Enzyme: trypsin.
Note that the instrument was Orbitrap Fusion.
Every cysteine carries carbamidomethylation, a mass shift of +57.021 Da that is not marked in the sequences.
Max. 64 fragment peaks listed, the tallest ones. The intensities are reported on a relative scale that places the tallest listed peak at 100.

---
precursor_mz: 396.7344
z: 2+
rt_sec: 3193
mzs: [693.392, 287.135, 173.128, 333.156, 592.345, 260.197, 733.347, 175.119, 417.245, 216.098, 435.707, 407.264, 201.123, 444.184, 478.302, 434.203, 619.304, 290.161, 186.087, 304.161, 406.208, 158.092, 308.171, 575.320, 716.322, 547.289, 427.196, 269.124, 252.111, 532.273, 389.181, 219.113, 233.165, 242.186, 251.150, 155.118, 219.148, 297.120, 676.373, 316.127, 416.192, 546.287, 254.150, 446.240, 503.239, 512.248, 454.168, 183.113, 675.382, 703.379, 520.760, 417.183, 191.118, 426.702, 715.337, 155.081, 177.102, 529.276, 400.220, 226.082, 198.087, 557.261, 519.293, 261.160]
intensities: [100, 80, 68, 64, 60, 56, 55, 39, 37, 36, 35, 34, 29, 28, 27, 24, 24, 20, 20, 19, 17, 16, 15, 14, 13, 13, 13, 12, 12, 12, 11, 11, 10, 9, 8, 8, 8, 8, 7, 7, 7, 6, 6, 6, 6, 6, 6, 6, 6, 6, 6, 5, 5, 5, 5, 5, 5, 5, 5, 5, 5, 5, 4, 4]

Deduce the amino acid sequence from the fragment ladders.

For precursor m/z 396.7344 and charge 2+: neutral mass 791.454 Da.

y series, C-terminal residue first, counted from water plus a proton (19.018):
y2 260.197: +241.179 = a gap, perhaps K + L/I
y3 407.264: +147.067 = F
y4 478.302: +71.038 = A
y5 592.345: +114.043 = N
y6 693.392: +101.047 = T
From the last y ion to the intact peptide (MH+): 99.07 = V

These steps get as far as VTNAF<241.179>, leaving the gaps open.

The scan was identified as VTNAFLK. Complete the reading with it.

241.179: LK, 241.179 by calculation
Whole peptide: calculated 791.454 Da, measured 791.454.

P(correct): 0.99
Marked peaks: 173.128: a2+, 183.113: b2-H2O+, 201.123: b2+, 242.186: y2-H2O+, 260.197: y2+, 269.124: internal-TNA-H2O, 287.135: internal-TNA, 333.156: internal-NAF, 407.264: y3+, 434.203: internal-TNAF, 446.240: internal-NAFL, 478.302: y4+, 575.320: y5-NH3+, 592.345: y5+, 675.382: y6-H2O+, 693.392: y6+
Apparently also in the isolation window: FGLHNSDIER [z=3] - 175.119: y1+, 304.161: y2+, 417.245: y3+, 532.273: y4+, 619.304: y5+, 733.347: y6+